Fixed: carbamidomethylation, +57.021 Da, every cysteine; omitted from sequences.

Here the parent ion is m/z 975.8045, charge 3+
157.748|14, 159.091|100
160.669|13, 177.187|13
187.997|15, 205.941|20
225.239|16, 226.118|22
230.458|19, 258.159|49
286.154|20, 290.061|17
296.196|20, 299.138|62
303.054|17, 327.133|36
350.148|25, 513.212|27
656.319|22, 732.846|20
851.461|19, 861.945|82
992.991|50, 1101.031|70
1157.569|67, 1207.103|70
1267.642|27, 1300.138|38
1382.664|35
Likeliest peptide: YYWVITDFDIARDENGVIVNYFGR (confidence 90%)
Elemental formula: C137H193N33O39
Mass error: -7.4 ppm
Matched intensity: 78%
Bond coverage: 9 of 23
Taxon: Flavobacterium johnsoniae
Neutral mass: 2924.392 Da
Order not fixed by the main ion series: T6-D7, F8-D9, I10-R12, E14-V19, N20-R24
Assignments:
159.091,Imm-W
861.945,y15^2
1101.031,y19^2
1207.103,y21^2
1157.569,y20^2
299.138,a2
992.991,y17^2
258.159,internal WV-28
1300.138,y22^2
327.133,b2
1382.664,y12
513.212,b3
1267.642,y11
350.148,internal YW
656.319,y5
286.154,internal WV

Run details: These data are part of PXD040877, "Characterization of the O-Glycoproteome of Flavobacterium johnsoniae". Organism(s): Flavobacterium johnsoniae UW101. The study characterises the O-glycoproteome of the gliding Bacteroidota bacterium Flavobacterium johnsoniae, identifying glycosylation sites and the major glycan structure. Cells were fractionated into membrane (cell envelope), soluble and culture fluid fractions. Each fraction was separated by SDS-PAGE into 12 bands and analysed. Sample conditions: strain: UW101; material: soluble fraction; extract: SDS-PAGE gel bands, trypsin digest. Digested with trypsin. What were the spectra measured on? Orbitrap Fusion Lumos.